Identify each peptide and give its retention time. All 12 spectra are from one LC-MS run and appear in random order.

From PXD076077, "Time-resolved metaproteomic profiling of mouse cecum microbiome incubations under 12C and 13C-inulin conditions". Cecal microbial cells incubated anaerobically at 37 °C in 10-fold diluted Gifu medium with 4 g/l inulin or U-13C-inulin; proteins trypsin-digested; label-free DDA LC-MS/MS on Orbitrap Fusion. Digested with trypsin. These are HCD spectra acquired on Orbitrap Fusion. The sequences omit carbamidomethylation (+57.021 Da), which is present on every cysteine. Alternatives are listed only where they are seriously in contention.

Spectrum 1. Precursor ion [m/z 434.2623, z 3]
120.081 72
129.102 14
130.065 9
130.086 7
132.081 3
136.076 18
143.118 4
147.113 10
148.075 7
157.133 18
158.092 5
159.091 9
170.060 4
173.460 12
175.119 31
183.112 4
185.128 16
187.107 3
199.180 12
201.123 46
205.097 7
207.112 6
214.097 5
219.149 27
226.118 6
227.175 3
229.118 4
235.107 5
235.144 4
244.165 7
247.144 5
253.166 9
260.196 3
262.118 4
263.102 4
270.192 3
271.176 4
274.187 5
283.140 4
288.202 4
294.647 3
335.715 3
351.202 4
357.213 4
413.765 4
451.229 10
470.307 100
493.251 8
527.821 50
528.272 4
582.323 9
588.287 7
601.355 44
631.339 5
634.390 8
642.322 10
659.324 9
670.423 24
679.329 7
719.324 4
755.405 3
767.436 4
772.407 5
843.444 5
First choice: VFDLRPTAIIR
Conf.: near certain
Matched peaks:
120.081 immonium F
157.133 AI-CO internal
158.092 y_1-NH3
175.119 y_1
185.128 AI internal
199.180 II-CO internal
201.123 DL-CO internal
219.149 a_2
227.175 II internal
229.118 DL internal
235.107 FD-CO internal
247.144 b_2
263.102 FD internal
270.192 y_2-H2O
271.176 y_2-NH3
288.202 y_2
335.715 y_6²⁺
413.765 y_7²⁺
470.307 y_8²⁺
527.821 y_9²⁺
601.355 y_10²⁺
670.423 y_6
Elution time: 48.6 minutes

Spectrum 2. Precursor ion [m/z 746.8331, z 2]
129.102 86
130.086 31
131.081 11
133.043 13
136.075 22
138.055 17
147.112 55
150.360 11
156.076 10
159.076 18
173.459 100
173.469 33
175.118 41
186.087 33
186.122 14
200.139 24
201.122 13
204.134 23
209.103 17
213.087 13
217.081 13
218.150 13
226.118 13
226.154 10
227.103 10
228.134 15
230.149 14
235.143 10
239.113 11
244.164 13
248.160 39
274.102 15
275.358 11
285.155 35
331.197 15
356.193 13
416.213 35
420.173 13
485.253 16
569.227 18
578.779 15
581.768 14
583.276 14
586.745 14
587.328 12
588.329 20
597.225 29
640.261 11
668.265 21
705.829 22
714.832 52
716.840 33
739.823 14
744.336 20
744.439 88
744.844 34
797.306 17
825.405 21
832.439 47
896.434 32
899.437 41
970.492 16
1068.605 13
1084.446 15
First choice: SADGEHAELTSM(+15.99)TK
Conf.: near certain
Matched peaks:
129.102 y_1-H2O
130.086 y_1-NH3
131.081 a_2
147.112 y_1
159.076 b_2
230.149 y_2-H2O
248.160 y_2
274.102 b_3
331.197 y_3-CH4SO
569.227 a_6
581.768 y_10²⁺
583.276 y_5
597.225 b_6
668.265 b_7
714.832 p-CH4SO²⁺
797.306 b_8
825.405 y_7
832.439 y_8-CH4SO
896.434 y_8
Elution time: 10.0 minutes

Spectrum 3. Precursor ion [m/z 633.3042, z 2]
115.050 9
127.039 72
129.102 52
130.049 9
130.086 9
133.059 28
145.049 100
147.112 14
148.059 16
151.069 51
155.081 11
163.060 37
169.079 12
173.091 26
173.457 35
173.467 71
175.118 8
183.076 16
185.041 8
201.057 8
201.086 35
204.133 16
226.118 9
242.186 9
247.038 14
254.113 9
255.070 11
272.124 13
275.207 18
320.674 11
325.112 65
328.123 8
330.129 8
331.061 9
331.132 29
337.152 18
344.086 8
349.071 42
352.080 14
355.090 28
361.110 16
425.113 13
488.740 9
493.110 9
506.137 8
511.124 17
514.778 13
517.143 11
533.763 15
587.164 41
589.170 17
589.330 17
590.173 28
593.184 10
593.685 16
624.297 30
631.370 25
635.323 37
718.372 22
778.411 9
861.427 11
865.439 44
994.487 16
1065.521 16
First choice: EAAEFEAQDKK
Conf.: near certain
Matched peaks:
129.102 y_1-H2O
130.086 y_1-NH3
147.112 y_1
173.091 a_2
183.076 b_2-H2O
201.086 b_2
254.113 b_3-H2O
272.124 b_3
275.207 y_2
488.740 y_8-H2O²⁺
589.330 y_5
624.297 p-H2O²⁺
718.372 y_6
865.439 y_7
994.487 y_8
1065.521 y_9
Elution time: 9.3 minutes

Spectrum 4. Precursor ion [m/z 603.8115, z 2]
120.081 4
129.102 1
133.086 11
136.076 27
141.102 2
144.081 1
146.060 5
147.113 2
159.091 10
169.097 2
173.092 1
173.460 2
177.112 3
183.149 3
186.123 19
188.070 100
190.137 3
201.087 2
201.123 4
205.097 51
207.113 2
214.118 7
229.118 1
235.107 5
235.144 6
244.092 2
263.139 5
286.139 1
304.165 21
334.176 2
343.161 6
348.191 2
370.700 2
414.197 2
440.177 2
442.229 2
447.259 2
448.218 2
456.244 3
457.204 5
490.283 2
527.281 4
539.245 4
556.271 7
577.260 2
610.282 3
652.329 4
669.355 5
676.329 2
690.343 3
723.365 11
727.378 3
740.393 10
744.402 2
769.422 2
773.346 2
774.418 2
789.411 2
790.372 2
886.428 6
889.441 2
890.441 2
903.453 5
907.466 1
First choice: NVGGEVIAYVW
Conf.: near certain
Matched peaks:
136.076 immonium Y
159.091 immonium W
186.123 a_2
201.123 EV-CO internal
205.097 y_1
207.113 AY-CO internal
214.118 b_2
229.118 EV internal
235.107 AY internal
235.144 YV-CO internal
244.092 GGE internal
263.139 YV internal
286.139 GEV internal
304.165 y_2
334.176 AYV internal
343.161 VGGE internal
348.191 IAY internal
440.177 b_5-NH3
447.259 VIAY internal
457.204 b_5
539.245 b_6-NH3
556.271 b_6
652.329 b_7-NH3
669.355 b_7
723.365 b_8-NH3
740.393 b_8
886.428 b_9-NH3
903.453 b_9
Elution time: 75.5 minutes

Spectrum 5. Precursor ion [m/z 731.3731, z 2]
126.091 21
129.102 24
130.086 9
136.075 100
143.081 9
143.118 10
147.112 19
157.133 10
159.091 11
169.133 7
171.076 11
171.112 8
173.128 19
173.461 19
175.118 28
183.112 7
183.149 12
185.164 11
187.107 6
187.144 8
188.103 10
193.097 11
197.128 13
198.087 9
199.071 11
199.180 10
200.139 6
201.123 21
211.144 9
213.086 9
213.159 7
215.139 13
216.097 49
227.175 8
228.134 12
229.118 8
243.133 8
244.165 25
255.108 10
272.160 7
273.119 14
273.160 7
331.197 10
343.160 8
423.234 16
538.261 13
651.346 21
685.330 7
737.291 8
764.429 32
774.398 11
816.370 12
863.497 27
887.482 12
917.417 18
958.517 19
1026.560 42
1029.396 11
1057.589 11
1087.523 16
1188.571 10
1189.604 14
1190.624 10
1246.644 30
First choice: NTGYYVLLDTFR
Conf.: near certain
Matched peaks:
136.075 immonium Y
175.118 y_1
185.164 VL-CO internal
188.103 a_2
198.087 b_2-H2O
199.071 b_2-NH3
199.180 LL-CO internal
201.123 LD-CO internal
213.159 VL internal
216.097 b_2
227.175 LL internal
229.118 LD internal
255.108 b_3-H2O
273.119 b_3
423.234 y_3
538.261 y_4
651.346 y_5
764.429 y_6
863.497 y_7
1026.560 y_8
1246.644 y_10
Elution time: 71.0 minutes

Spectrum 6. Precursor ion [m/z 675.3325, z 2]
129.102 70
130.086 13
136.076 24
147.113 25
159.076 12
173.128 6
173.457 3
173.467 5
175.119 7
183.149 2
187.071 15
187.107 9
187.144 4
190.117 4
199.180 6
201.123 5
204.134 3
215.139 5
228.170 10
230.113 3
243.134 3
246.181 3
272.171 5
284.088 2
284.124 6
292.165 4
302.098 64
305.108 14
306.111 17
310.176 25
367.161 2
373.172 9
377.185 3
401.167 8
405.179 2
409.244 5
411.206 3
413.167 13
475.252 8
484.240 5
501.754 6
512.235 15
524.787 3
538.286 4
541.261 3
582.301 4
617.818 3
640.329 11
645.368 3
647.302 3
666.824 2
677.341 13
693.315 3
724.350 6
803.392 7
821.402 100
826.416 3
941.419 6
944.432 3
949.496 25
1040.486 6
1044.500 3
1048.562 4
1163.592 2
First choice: DADVKPGEEVYK
Conf.: near certain
Matched peaks:
129.102 y_1-H2O
130.086 y_1-NH3
136.076 immonium Y
147.113 y_1
159.076 a_2
187.071 b_2
228.170 VK internal
284.088 b_3-H2O
284.124 PGE internal
292.165 y_2-H2O
302.098 b_3
310.176 y_2
373.172 a_4
401.167 b_4
409.244 y_3
411.206 y_7²⁺
413.167 PGEE internal
475.252 y_8²⁺
512.235 b_5-NH3
524.787 y_9²⁺
538.286 y_4
582.301 y_10²⁺
617.818 y_11²⁺
666.824 p-NH3²⁺
724.350 y_6
803.392 y_7-H2O
821.402 y_7
941.419 b_9
949.496 y_8
1040.486 b_10
1048.562 y_9
1163.592 y_10
Elution time: 14.0 minutes

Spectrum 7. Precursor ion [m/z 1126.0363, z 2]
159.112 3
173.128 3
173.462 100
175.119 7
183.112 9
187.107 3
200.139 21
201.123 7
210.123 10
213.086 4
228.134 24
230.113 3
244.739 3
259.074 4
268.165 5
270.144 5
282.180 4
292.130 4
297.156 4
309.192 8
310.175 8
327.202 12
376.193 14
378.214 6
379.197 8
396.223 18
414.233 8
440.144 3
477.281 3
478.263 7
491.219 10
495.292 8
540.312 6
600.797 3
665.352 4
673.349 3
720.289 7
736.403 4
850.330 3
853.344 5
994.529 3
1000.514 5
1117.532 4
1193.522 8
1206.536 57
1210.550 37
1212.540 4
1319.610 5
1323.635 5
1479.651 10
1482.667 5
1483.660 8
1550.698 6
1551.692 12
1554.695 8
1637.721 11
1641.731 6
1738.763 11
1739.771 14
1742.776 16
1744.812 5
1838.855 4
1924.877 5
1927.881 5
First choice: QVVSVTSACIPFLENDDSNR
Conf.: near certain
Matched peaks:
159.112 VS-CO internal
173.128 VT-CO internal
175.119 y_1
183.112 VT-H2O internal
187.107 VS internal
200.139 a_2
201.123 VT internal
210.123 b_2-H2O
228.134 b_2
309.192 b_3-H2O
310.175 b_3-NH3
327.202 b_3
376.193 y_3
396.223 b_4-H2O
414.233 b_4
491.219 y_4
495.292 b_5-H2O
720.289 y_6
1206.536 y_10
1319.610 y_11
1479.651 y_12
1550.698 y_13
1637.721 y_14
1738.763 y_15
1739.771 y_15 isotope
1924.877 y_17
Elution time: 67.0 minutes

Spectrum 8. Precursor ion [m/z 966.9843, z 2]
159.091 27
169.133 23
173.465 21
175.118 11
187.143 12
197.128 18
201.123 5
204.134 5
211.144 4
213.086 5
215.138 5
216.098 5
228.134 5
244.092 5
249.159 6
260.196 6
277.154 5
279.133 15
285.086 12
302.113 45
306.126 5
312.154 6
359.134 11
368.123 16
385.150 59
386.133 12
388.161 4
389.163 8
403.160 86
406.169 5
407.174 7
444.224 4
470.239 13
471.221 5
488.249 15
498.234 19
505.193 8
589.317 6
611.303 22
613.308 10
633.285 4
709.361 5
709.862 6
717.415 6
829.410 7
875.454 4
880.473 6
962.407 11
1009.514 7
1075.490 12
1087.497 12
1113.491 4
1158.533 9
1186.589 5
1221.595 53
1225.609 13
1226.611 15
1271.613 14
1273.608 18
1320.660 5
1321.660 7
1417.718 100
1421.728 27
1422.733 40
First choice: WDTIPVPDEYKEEALK
Conf.: near certain
Matched peaks:
159.091 immonium W
169.133 PV-CO internal
187.143 TI-CO internal
197.128 PV internal
211.144 IP internal
213.086 PD internal
215.138 TI internal
260.196 y_2
302.113 b_2
312.154 VPD internal
385.150 b_3-H2O
403.160 b_3
498.234 b_4-H2O
505.193 PDEY internal
589.317 y_5
611.303 y_10²⁺
633.285 PDEYK internal
709.361 y_12²⁺
709.862 y_12²⁺ isotope
717.415 y_6
880.473 y_7
1009.514 y_8
1221.595 y_10
1320.660 y_11
1321.660 y_11 isotope
1417.718 y_12
Elution time: 52.0 minutes

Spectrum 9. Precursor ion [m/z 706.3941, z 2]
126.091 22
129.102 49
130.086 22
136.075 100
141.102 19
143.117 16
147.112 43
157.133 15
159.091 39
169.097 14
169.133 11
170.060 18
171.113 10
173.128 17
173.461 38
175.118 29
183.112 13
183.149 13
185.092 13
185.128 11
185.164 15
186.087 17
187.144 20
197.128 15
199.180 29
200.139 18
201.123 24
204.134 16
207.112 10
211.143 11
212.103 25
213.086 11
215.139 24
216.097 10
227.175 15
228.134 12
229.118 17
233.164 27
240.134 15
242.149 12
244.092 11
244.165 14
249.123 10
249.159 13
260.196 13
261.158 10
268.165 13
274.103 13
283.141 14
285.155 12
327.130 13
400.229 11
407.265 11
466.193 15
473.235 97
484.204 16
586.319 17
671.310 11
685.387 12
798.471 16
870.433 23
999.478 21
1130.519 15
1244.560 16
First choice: QGVDTLIVIPNDK
Conf.: near certain
Matched peaks:
129.102 y_1-H2O
130.086 y_1-NH3
147.112 y_1
186.087 b_2
285.155 b_3
473.235 y_4
484.204 b_5-NH3
586.319 y_5
685.387 y_6
798.471 y_7
Elution time: 50.4 minutes

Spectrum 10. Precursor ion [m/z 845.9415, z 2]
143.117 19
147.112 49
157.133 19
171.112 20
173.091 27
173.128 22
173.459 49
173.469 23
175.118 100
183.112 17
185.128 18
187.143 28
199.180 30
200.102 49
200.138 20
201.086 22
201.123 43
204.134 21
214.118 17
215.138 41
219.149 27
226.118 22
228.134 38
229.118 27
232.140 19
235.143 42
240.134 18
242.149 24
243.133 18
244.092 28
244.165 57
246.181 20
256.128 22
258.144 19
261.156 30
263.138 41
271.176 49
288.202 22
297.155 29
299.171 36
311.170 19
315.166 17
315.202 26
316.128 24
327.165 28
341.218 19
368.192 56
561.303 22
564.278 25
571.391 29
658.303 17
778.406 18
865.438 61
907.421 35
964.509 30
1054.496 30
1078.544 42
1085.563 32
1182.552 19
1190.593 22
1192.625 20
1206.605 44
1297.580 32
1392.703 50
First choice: AAGVSVQNVSGTFGTAPK
Conf.: near certain
Matched peaks:
147.112 y_1
200.102 b_3
228.134 AGV internal
244.165 y_2
271.176 a_4
297.155 SVQ-H2O internal
299.171 b_4
315.166 SVQ internal
315.202 y_3
327.165 GTAP internal
368.192 b_5-H2O
778.406 y_8
865.438 y_9
964.509 y_10
1078.544 y_11
1206.605 y_12
1392.703 y_14
Elution time: 39.0 minutes

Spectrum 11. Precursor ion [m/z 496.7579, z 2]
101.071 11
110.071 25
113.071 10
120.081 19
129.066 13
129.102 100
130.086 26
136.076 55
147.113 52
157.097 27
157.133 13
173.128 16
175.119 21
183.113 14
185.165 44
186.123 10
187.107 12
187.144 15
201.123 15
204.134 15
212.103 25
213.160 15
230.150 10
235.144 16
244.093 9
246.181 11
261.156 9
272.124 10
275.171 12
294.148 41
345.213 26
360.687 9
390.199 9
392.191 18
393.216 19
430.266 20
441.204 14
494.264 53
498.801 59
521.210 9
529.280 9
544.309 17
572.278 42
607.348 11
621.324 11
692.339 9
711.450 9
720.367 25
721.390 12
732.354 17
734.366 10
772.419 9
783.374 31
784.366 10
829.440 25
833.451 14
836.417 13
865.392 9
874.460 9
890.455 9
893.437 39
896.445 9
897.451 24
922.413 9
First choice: VGDNITVM(+15.99)K
Conf.: near certain
Matched peaks:
129.102 a_2
130.086 y_1-NH3
147.113 y_1
157.097 b_2
230.150 y_2-CH4SO
272.124 b_3
294.148 y_2
393.216 y_3
430.266 y_4-CH4SO
494.264 y_4
607.348 y_5
721.390 y_6
772.419 y_7-CH4SO
829.440 y_8-CH4SO
836.417 y_7
893.437 y_8
Elution time: 13.0 minutes

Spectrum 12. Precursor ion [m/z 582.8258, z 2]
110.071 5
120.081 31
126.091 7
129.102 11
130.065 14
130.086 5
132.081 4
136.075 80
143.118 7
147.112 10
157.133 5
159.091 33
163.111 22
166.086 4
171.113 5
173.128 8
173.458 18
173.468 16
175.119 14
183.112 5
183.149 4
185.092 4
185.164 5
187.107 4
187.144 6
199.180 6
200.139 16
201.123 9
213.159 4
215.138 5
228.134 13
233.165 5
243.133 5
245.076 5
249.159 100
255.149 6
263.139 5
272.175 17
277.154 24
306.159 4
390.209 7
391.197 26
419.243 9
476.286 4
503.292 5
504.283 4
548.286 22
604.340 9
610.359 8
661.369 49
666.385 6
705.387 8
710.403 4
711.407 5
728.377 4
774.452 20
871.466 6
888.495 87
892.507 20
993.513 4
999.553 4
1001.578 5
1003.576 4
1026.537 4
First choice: YINIIEIMR
Conf.: near certain
Matched peaks:
136.075 immonium Y
175.119 y_1
200.139 IN-CO internal
215.138 IE-CO internal
228.134 IN internal
243.133 IE internal
249.159 a_2
277.154 b_2
306.159 y_2
391.197 b_3
419.243 y_3
476.286 a_4
504.283 b_4
548.286 y_4
661.369 y_5
774.452 y_6
871.466 y_7-NH3
888.495 y_7
1001.578 y_8
Elution time: 68.3 minutes